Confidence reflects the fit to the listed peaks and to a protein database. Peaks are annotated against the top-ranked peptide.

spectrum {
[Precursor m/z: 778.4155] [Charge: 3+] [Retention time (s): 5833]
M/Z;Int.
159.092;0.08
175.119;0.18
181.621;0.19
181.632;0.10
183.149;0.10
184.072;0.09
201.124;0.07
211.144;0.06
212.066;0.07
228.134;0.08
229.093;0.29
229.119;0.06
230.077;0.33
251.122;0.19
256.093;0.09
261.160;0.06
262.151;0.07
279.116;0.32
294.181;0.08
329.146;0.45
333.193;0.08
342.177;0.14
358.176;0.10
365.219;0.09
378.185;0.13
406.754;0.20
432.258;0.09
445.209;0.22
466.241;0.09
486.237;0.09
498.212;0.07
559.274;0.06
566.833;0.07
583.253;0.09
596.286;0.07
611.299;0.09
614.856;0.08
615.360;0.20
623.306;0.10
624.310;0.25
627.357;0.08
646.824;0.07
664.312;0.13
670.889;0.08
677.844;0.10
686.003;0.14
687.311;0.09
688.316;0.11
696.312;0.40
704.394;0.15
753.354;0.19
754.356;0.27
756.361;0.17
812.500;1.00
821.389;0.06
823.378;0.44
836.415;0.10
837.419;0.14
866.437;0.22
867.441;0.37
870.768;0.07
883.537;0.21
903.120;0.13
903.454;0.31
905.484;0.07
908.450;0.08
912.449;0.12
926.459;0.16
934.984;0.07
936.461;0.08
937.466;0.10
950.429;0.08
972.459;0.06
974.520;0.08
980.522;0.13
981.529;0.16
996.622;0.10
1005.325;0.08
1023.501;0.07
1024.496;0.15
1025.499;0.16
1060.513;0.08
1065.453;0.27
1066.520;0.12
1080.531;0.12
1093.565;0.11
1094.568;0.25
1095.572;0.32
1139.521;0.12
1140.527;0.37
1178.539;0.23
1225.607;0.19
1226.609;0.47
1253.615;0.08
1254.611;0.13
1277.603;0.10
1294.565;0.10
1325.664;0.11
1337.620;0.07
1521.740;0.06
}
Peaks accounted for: 175.119 is y1, 432.258 is y4, 812.500 is y8, 406.754 is y8²⁺, 883.537 is y9, 996.622 is y10, 627.357 is y12²⁺, 704.394 is y14²⁺, 228.134 is b3, 926.459 is b10, 1080.531 is b12, 1337.620 is b14, 1521.740 is b16, 908.450 is b10-H2O
Likeliest peptide: GLGPSLTGDQPGPC(+57.02)LAPGLLGSIR
Probability: 0.90
Not ruled out: none in contention
Modified residues: carbamidomethylation on C14
Precursor mass error: +1.6 ppm
Matched intensity: 17%
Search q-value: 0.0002
From protein: Bcl2-associated agonist of cell death isoform X2 (Bad, A0A9J7JHZ6)
Precursor neutral mass: 2332.225 Da
Another precursor seems to contribute: NDVMNLLESAGFSR, charge 2, m/z 776.88; its peaks: 230.077 is b2, 262.151 is y2, 329.146 is b3, 466.241 is y4, 624.310 is y6, 687.311 is b6, 753.354 is y7, 866.437 is y8, 1093.565 is y10

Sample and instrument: Sample species: Cricetulus griseus. Experimental condition: strain: CHO-K1GS (non-antibody producing); material: cell pellet; medium: CD FortiCHO with 4 mM L-glutamine; treatment: cycloheximide before harvest; dose: 100 µg/ml for 5 min; time: 96 h (exponential phase). The protein sample was treated with trypsin for digestion. Instrument used: Orbitrap Eclipse. Fragmentation used: HCD.